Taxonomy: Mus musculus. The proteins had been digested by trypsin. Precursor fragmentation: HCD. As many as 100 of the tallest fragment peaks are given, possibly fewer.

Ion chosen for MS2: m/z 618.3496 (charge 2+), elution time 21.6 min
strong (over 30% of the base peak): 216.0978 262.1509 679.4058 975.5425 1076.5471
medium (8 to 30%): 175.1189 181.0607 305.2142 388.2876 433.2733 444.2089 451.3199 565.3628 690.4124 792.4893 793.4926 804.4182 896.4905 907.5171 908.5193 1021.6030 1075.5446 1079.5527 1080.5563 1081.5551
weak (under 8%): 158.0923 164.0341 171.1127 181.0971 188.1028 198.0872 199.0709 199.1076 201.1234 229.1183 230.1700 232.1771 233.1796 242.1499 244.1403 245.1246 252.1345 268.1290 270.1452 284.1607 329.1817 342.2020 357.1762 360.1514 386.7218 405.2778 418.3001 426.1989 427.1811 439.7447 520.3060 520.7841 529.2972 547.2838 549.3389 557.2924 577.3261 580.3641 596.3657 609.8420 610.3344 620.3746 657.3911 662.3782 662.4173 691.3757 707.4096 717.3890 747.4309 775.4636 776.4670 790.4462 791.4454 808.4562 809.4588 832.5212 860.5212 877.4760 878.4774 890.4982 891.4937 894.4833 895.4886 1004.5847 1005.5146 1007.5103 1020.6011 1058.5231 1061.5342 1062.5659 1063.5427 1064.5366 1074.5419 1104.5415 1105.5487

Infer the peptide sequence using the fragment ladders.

Precursor m/z = 618.3496, charge = 2+, neutral mass = 1234.685 Da.

From a start of water plus a proton (19.018), the y ions read from the C-terminal end:
y1 451.3199: +432.3021 = K(+304.21)
y2 565.3628: +114.0429 = N
y3 679.4058: +114.0430 = N
y4 792.4893: +113.0835 = L/I
y5 907.5171: +115.0278 = D
y6 1020.6011: +113.0840 = L/I
Gap from the last y ion to MH+: 215.09 = tentatively N + T, or Q + S, order unknown

b ladder, read from the N-terminal end, beginning with a proton (1.007):
b2 216.0978: +215.0905 = tentatively N + T, or Q + S, order unknown
b3 329.1817: +113.0839 = L/I
b4 444.2089: +115.0272 = D
b5 557.2924: +113.0835 = L/I
Interval from the last b ion to the full peptide (MH+ less H2O): 660.39 = a gap, left open

Putting the steps together: [gap 215.0905]LDLNNK(+304.21). This is not a full sequence. Each L may be isoleucine.

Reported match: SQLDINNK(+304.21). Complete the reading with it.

215.0905: SQ, 215.091 by calculation
Its calculated mass is 1234.684 Da, and the precursor gives 1234.685.

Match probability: 0.99
Matched peaks: 216.10 = b2; 679.41 = y3; 451.32 = y1; 565.36 = y2; 444.21 = b4; 907.52 = y5; 792.49 = y4; 305.21 = tag ion; 329.18 = b3; 662.38 = y3-NH3; 609.84 = prec-NH3²⁺; 199.07 = b2-NH3; 427.18 = b4-NH3; 426.20 = b4-H2O; 188.10 = a2; 1020.60 = y6; 198.09 = b2-H2O; 890.50 = y5-NH3; 357.18 = int. QLD; 775.46 = y4-NH3; 557.29 = b5; 529.30 = a5; 342.20 = int. LDI